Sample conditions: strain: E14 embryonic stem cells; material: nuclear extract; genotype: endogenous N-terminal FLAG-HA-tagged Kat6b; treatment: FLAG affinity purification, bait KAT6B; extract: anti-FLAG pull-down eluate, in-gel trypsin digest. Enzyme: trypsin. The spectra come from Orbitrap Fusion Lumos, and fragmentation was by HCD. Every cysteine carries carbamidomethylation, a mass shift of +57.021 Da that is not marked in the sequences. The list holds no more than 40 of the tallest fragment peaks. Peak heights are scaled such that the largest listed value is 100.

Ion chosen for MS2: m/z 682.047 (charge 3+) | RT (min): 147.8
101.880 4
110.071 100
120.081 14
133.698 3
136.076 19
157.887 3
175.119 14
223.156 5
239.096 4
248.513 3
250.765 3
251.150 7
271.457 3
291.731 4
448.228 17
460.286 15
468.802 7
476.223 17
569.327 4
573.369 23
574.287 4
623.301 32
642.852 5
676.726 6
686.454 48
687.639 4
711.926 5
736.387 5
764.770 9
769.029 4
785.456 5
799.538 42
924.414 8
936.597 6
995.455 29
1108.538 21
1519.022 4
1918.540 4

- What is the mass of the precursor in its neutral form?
  It comes to 2043.119 Da, via (m/z − 1.00728) × 3.

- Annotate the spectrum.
  175.119 (y1 +R), 460.286 (y4 +TLA), 573.369 (y5 +L), 686.454 (y6 +L), 799.538 (y7 +L), 936.597 (y8 +H), 468.802 (y8²⁺), 569.327 (y15³⁺), 476.223 (b4), 924.414 (b8), 995.455 (b9 +A), 1108.538 (b10 +L), 736.387 (b13²⁺ +HLL), 448.228 (a4), 223.156 (LH-CO internal), 251.150 (LH internal), 110.071 (imm. H), 120.081 (imm. F)

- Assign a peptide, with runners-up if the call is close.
  [Gln->pyro-Glu]-QNLHFTEAALHLLLTLAR
Est. probability: 99%
Could also be: none in contention